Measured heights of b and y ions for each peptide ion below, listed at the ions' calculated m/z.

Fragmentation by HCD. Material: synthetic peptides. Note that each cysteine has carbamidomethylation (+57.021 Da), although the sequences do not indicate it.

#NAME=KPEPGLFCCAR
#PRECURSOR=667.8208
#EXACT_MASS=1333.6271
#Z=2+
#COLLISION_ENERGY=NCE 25
MZ;RA;annotation
175.119;7;y1
226.155;31;b2
355.198;39;b3
406.187;1;y3
490.726;42;y8++
509.272;1;b5
555.247;7;y9++
566.217;8;y4
603.773;49;y10++
622.356;4;b6
713.286;17;y5
769.424;2;b7
826.370;2;y6
883.391;5;y7
980.444;100;y8
1109.487;37;y9
1160.523;4;b10
1206.539;35;y10
$$$$

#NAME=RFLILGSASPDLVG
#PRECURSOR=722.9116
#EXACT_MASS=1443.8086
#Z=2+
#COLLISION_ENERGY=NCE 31
MZ;RA;annotation
175.108;22;y2
417.261;5;b3
429.763;6;b8++
473.279;12;b9++
500.271;13;y5
530.345;14;b4
579.319;14;b11++
635.861;7;b12++
643.429;23;b5
700.450;7;b6
787.482;8;b7
858.520;25;b8
945.552;78;b9
1157.631;100;b11
1270.715;57;b12
$$$$

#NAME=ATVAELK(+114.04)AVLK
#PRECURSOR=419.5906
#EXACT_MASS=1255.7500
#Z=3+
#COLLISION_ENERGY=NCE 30
MZ;RA;annotation
147.113;65;y1
173.092;100;b2
260.197;62;y2
272.160;13;b3
359.265;24;y3
393.266;29;y6++
430.302;75;y4
457.787;7;y7++
472.240;7;b5
493.306;32;y8++
542.840;12;y9++
672.440;64;y5
785.524;71;y6
914.567;67;y7
985.604;88;y8
$$$$

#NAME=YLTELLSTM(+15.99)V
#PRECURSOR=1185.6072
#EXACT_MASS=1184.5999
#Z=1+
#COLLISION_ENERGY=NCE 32
MZ;RA;annotation
265.122;56;y2
277.155;55;b2
366.169;40;y3
378.202;34;b3
453.201;23;y4
507.245;98;b4
566.285;26;y5
620.329;100;b5
679.370;14;y6
733.413;38;b6
808.412;6;y7
820.445;10;b7
921.493;4;b8
$$$$

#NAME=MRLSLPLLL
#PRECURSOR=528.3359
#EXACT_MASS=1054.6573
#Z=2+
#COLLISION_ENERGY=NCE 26
MZ;RA;annotation
132.102;7;y1
245.186;19;y2
349.705;28;b6++
406.247;10;b7++
455.323;6;y4
462.789;9;b8++
601.349;19;b5
811.486;100;b7
924.570;22;b8
$$$$

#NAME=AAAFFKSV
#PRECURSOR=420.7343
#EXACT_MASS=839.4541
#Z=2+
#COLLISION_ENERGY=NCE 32
MZ;RA;annotation
118.086;8;y1
143.081;100;b2
205.118;7;y2
214.119;20;b3
314.179;9;y5++
333.213;51;y3
361.187;2;b4
480.282;42;y4
627.350;20;y5
698.387;17;y6
723.382;2;b7
769.424;3;y7
$$$$